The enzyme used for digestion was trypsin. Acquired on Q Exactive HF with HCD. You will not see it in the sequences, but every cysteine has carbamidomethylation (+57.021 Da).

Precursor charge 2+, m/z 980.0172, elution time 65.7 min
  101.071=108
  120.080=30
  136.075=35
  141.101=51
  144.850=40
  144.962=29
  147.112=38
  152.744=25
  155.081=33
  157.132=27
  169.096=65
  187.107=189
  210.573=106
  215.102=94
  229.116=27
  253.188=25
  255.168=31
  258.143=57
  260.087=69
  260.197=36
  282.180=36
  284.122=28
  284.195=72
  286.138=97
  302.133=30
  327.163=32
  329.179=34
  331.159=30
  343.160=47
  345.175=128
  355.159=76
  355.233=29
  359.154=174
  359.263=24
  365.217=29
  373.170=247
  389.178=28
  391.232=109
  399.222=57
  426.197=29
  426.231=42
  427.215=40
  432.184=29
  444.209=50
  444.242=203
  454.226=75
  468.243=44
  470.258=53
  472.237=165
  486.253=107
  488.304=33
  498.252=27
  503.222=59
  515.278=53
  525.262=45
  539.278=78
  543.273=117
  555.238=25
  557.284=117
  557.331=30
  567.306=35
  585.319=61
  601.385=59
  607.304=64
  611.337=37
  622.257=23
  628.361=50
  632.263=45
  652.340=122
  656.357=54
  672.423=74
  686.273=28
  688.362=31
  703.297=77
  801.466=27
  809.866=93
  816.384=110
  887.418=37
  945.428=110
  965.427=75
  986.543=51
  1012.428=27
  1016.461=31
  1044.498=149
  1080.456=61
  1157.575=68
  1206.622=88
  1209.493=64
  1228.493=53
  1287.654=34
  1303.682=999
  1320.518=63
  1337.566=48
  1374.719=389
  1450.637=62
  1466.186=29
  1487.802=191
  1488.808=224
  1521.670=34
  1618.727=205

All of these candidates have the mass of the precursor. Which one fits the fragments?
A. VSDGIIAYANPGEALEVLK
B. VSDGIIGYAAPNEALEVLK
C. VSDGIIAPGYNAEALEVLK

The answer is C. Ion matches (b and y): 17 for A, 14 for B and 19 for C.

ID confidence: secure, 99%
Fragment matches: 136.075: imm Y; 147.112: y1; 169.096: b2-H2O; 187.107: b2; 260.087: internal SDG; 260.197: y2; 282.180: internal IAP; 284.122: b3-H2O; 284.195: internal GII; 286.138: internal DGI; 302.133: b3; 331.159: a4; 355.233: internal GIIA; 359.154: b4; 359.263: y3; 373.170: internal SDGI; 389.178: internal APGY; 399.222: internal DGII; 432.184: internal PGYN; 444.242: a5; 454.226: b5-H2O; 472.237: b5; 488.304: y4; 503.222: internal PGYNA; 567.306: b6-H2O; 585.319: b6; 601.385: y5; 628.361: a7; 632.263: internal PGYNAE; 652.340: y12++; 656.357: b7; 672.423: y6; 801.466: y7; 986.543: y9; 1206.622: y11; 1303.682: y12; 1374.719: y13; 1487.802: y14; 1488.808: y14 M+1